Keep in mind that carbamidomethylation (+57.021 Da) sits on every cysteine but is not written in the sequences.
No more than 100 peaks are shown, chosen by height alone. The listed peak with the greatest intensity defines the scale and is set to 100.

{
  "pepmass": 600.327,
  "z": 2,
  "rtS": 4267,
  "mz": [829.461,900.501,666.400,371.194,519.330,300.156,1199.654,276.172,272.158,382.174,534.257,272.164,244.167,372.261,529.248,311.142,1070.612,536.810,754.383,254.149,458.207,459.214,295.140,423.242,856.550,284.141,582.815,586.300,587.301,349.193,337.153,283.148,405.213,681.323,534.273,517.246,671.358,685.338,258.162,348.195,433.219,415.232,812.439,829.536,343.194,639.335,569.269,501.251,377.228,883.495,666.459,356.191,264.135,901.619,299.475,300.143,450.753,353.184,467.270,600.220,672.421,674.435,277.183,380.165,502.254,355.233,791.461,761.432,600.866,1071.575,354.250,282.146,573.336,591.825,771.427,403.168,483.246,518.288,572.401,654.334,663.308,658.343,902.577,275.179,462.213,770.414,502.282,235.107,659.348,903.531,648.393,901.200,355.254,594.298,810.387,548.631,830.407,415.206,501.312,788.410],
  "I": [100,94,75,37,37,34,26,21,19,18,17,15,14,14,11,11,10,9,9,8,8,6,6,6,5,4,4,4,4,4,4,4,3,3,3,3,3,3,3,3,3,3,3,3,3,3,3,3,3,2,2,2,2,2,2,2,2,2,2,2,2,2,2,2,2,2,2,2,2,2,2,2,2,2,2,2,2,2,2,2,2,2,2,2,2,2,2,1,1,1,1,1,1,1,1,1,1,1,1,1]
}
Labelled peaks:
244.167  y2 +PK
372.261  y3 +K
519.330  y4 +F
666.400  y5 +F
829.461  y6 +Y
415.232  y6++
900.501  y7 +A
450.753  y7++
1070.612  y9 +GL
300.156  b3 +[Acetyl]-SGL
371.194  b4 +A
534.257  b5 +Y
681.323  b6 +F
354.250  y3-H2O
355.233  y3-NH3
812.439  y6-NH3
282.146  b3-H2O
353.184  b4-H2O
663.308  b6-H2O
810.387  b7-H2O
272.158  a3
1199.654  prec
235.107  internal AY
276.172  internal FK
311.142  internal YF
348.195  internal LAY
405.213  internal GLAY
423.242  internal FFK
458.207  internal YFF
529.248  internal AYFF
586.300  internal YFFK
Top candidate: [Acetyl]-SGLAYFFKPK
Confidence: fairly high, 95%
Mods: acetylation on the N-terminus
Explained intensity: 73%
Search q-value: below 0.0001
Measured neutral mass: 1198.639 Da
Order not fixed by the main ion series: G2-L3, P9-K10

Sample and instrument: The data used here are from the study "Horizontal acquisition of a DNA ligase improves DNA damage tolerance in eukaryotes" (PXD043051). Sample: Adineta vaga. Sample details: material: whole animal soluble protein extract. The digesting enzyme was trypsin. Source instrument: timsTOF Pro.